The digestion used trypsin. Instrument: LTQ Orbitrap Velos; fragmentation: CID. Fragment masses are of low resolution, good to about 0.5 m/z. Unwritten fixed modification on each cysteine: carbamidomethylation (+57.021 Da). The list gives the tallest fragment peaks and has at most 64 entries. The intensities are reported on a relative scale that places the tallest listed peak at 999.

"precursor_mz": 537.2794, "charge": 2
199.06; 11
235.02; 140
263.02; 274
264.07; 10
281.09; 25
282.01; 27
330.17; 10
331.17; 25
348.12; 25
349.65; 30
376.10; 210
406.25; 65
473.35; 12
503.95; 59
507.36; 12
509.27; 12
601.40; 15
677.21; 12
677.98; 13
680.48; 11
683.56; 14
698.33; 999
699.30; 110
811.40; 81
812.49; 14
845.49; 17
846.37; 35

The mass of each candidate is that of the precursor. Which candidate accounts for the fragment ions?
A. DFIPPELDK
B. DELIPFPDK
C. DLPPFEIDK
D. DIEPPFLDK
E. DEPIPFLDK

A, that is, DFIPPELDK.

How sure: 99%
Annotation: 698.33 -> y6; 263.02 -> b2; 376.10 -> b3; 235.02 -> a2; 811.40 -> y7; 406.25 -> y7(2+); 349.65 -> y6(2+); 348.12 -> a3